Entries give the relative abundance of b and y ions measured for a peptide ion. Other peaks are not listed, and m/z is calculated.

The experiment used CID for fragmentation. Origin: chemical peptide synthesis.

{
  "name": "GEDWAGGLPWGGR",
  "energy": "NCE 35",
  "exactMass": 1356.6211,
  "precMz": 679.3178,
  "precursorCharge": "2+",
  "msms": [[232.140, 100, "y2"], [289.162, 600, "y3"], [302.098, 400, "b3"], [475.241, 300, "y4"], [488.178, 500, "b4"], [528.772, 500, "y10 2+"], [559.215, 2200, "b5"], [572.294, 10000, "y5"], [586.286, 700, "y11 2+"], [616.236, 600, "b6"], [650.807, 300, "y12 2+"], [685.378, 500, "y6"], [742.399, 1400, "y7"], [786.342, 4700, "b8"], [799.421, 5601, "y8"], [870.458, 2500, "y9"], [883.394, 200, "b9"], [1056.537, 200, "y10"], [1069.474, 600, "b10"], [1126.495, 200, "b11"]]
}

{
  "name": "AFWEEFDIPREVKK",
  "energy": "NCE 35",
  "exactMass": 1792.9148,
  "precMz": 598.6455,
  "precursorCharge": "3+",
  "msms": [[219.113, 400, "b2"], [378.740, 100, "y6 2+"], [405.192, 200, "b3"], [435.282, 600, "y7 2+"], [492.795, 200, "y8 2+"], [534.235, 400, "b4"], [566.330, 600, "y9 2+"], [630.851, 800, "y10 2+"], [695.372, 2800, "y11 2+"], [710.830, 200, "b11 2+"], [760.364, 100, "b12 2+"], [788.412, 10000, "y12 2+"], [824.412, 400, "b13 2+"], [869.557, 100, "y7"], [925.373, 100, "b7"]]
}

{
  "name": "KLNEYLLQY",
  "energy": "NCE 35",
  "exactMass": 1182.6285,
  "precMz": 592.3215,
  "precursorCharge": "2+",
  "msms": [[182.081, 2200, "y1"], [242.186, 1600, "b2"], [243.140, 200, "b4 2+"], [310.140, 3501, "y2"], [356.229, 300, "b3"], [381.213, 700, "b6 2+"], [423.224, 2400, "y3"], [437.755, 4199, "b7 2+"], [485.272, 2300, "b4"], [501.785, 6001, "b8 2+"], [536.308, 1700, "y4"], [648.335, 2900, "b5"], [699.371, 1300, "y5"], [761.419, 7900, "b6"], [828.414, 300, "y6"], [874.503, 10000, "b7"], [942.457, 200, "y7"], [1002.562, 9399, "b8"]]
}

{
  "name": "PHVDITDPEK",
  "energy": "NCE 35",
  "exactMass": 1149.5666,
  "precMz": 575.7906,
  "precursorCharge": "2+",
  "msms": [[235.119, 5298, "b2"], [276.155, 300, "y2"], [334.187, 900, "b3"], [373.208, 10000, "y3"], [449.214, 1000, "b4"], [488.235, 500, "y4"], [527.264, 5498, "y9 2+"], [562.298, 1100, "b5"], [589.283, 700, "y5"], [663.346, 600, "b6"], [702.367, 1200, "y6"], [778.373, 10000, "b7"], [817.394, 4099, "y7"], [916.462, 7300, "y8"], [1004.468, 700, "b9"], [1053.521, 200, "y9"]]
}

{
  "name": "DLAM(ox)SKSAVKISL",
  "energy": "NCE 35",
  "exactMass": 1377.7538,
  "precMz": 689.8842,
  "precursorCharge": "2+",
  "msms": [[229.118, 300, "b2"], [300.155, 400, "b3"], [315.713, 100, "y6 2+"], [332.218, 200, "y3"], [410.697, 100, "b8 2+"], [447.191, 300, "b4"], [460.313, 800, "y4"], [466.792, 400, "y9 2+"], [524.279, 400, "b10 2+"], [534.223, 300, "b5"], [540.310, 10000, "y10 2+"], [559.381, 2800, "y5"], [575.829, 1100, "y11 2+"], [580.821, 1801, "b11 2+"], [624.337, 3201, "b12 2+"], [630.419, 400, "y6"], [632.371, 3501, "y12 2+"], [662.318, 1400, "b6"], [717.451, 400, "y7"], [749.350, 200, "b7"], [820.387, 300, "b8"], [845.545, 200, "y8"], [919.455, 1400, "b9"], [932.578, 500, "y9"], [1047.550, 600, "b10"], [1079.613, 100, "y10"], [1160.634, 100, "b11"]]
}

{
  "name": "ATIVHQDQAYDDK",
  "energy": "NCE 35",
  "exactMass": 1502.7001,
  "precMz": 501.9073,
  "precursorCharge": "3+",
  "msms": [[173.092, 900, "b2"], [262.140, 1300, "y2"], [286.176, 100, "b3"], [370.167, 100, "y6 2+"], [377.167, 200, "y3"], [383.198, 300, "b7 2+"], [385.245, 200, "b4"], [447.227, 700, "b8 2+"], [482.746, 1000, "b9 2+"], [491.709, 300, "y8 2+"], [540.230, 1300, "y4"], [560.239, 1100, "y9 2+"], [564.278, 100, "b10 2+"], [609.773, 6401, "y10 2+"], [611.267, 1600, "y5"], [621.791, 600, "b11 2+"], [666.315, 10000, "y11 2+"], [716.839, 1400, "y12 2+"], [739.326, 300, "y6"], [765.389, 100, "b7"]]
}

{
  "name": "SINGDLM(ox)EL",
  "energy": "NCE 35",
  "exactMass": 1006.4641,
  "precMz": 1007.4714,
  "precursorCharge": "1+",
  "msms": [[372.188, 400, "b4"], [408.180, 2000, "y3"], [487.215, 400, "b5"], [521.264, 1700, "y4"], [600.299, 1300, "b6"], [636.291, 300, "y5"], [693.312, 1801, "y6"], [747.334, 3501, "b7"], [807.355, 10000, "y7"], [876.377, 7798, "b8"]]
}

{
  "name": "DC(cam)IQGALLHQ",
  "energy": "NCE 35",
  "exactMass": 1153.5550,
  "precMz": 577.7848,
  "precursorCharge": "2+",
  "msms": [[276.065, 3701, "b2"], [284.135, 2300, "y2"], [383.714, 100, "y7 2+"], [389.149, 2800, "b3"], [397.219, 2800, "y3"], [440.256, 600, "y8 2+"], [504.750, 700, "b9 2+"], [510.303, 6001, "y4"], [517.208, 2600, "b4"], [520.271, 800, "y9 2+"], [581.341, 300, "y5"], [638.362, 10000, "y6"], [645.266, 3701, "b6"], [758.350, 2400, "b7"], [766.421, 6299, "y7"], [871.434, 2400, "b8"], [879.505, 3701, "y8"], [1008.493, 3201, "b9"]]
}

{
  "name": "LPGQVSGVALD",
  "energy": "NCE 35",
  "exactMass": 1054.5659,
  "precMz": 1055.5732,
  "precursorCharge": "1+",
  "msms": [[396.224, 300, "b4"], [495.293, 1700, "b5"], [561.288, 300, "y6"], [582.325, 800, "b6"], [639.346, 900, "b7"], [660.356, 400, "y7"], [738.414, 6602, "b8"], [809.452, 7402, "b9"], [845.436, 700, "y9"], [922.536, 10000, "b10"], [942.489, 1700, "y10"]]
}

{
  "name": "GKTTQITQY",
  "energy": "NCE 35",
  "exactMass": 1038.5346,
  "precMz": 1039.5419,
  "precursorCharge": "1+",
  "msms": [[388.219, 100, "b4"], [411.187, 300, "y3"], [516.278, 1100, "b5"], [524.271, 200, "y4"], [629.362, 7798, "b6"], [652.330, 500, "y5"], [730.409, 3701, "b7"], [753.378, 400, "y6"], [854.425, 400, "y7"], [858.468, 10000, "b8"]]
}

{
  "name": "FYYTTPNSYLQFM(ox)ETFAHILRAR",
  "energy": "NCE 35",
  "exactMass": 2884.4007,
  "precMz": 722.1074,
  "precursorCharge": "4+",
  "msms": [[311.139, 1236, "b2"], [454.243, 112, "y11 3+"], [474.202, 562, "b3"], [503.266, 562, "y12 3+"], [542.822, 337, "y9 2+"], [545.952, 337, "y13 3+"], [575.250, 450, "b4"], [583.647, 337, "y14 3+"], [607.344, 562, "y10 2+"], [628.425, 112, "y5"], [638.001, 674, "y15 3+"], [667.012, 450, "y16 3+"], [676.298, 674, "b5"], [680.861, 1461, "y11 2+"], [705.026, 450, "y17 3+"], [737.377, 6519, "y18 3+"], [754.396, 2922, "y12 2+"], [765.484, 1573, "y6"], [771.060, 3372, "y19 3+"], [773.350, 225, "b6"], [804.742, 2922, "y20 3+"], [818.425, 3259, "y13 2+"], [859.097, 10000, "y21 3+"], [874.967, 2360, "y14 2+"], [887.393, 225, "b7"], [913.451, 450, "y22 3+"], [956.499, 899, "y15 2+"], [974.425, 337, "b8"], [983.590, 112, "y8"], [1000.015, 787, "y16 2+"], [1057.036, 337, "y17 2+"], [1105.562, 1910, "y18 2+"], [1137.489, 225, "b9"], [1156.086, 450, "y19 2+"]]
}